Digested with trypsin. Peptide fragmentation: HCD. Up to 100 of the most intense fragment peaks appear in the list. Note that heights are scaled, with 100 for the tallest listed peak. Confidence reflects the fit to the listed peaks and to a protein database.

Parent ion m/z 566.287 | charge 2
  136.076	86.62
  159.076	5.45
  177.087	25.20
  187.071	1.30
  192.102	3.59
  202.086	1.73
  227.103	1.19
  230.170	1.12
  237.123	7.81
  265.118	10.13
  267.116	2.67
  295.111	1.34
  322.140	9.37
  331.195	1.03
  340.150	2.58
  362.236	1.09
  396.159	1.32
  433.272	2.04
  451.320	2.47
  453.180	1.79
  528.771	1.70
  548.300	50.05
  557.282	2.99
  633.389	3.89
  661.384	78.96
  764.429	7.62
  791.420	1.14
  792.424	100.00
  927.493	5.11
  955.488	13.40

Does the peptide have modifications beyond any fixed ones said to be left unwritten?
Yes, report a TMTpro tag on the N-terminus.

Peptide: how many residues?
8 residues long.

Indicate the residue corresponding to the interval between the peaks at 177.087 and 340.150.
Delta = 163.063; match: tyrosine (Y) (residue mass 163.063).

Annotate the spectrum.
177.087 is y2, 340.150 is y3, 362.236 is b1, 433.272 is b2, 548.300 is b3, 661.384 is b4, 792.424 is b5, 955.488 is b6, 159.076 is y2-H2O, 322.140 is y3-H2O, 453.180 is y4-H2O, 633.389 is a4, 764.429 is a5, 927.493 is a6, 557.282 is p-H2O 2+, 187.071 is internal AD, 237.123 is internal YT-CO, 265.118 is internal YT, 267.116 is internal MY-CO, 295.111 is internal MY, 396.159 is internal MYT, 136.076 is imm(Y)

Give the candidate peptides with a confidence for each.
(tmtpro)-GADIMYTG
Confidence in the match: secure, 99%